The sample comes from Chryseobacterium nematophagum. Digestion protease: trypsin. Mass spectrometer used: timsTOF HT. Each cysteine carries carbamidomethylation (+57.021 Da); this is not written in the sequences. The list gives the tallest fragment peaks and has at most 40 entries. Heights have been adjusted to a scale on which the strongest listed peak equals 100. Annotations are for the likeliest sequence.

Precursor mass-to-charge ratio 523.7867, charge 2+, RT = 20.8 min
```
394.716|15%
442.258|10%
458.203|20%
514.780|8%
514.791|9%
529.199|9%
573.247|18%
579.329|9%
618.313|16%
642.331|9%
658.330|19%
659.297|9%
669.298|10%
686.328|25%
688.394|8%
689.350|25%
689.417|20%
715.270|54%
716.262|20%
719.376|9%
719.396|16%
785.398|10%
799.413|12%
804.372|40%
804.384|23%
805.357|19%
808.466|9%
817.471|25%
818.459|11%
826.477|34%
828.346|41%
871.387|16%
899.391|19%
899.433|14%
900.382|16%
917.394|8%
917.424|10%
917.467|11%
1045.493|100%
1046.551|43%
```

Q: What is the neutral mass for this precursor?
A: 1045.559 Da, obtained as 2 × (m/z − 1.00728).

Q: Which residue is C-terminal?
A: Lysine [K].

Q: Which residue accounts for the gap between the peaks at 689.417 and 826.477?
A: gap=137.060; residue=histidine (H); residue mass=137.059

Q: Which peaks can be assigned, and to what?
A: 826.477 is y7 | 686.328 is b6 | 689.417 is y6 | 658.330 is a6 | 573.247 is b5 | 799.413 is b7 | 669.298 is b6-NH3 | 442.258 is y8²⁺ | 808.466 is y7-H2O | 514.780 is p-H2O²⁺

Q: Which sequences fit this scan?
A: YGHTNIITK (confidence 99%)

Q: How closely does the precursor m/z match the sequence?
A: The m/z should be 523.7851 in theory, so the error is +3.1 ppm.

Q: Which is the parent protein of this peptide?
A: VOC family protein (D1632_09820, A0A3M7LBX4), residues 5 to 13.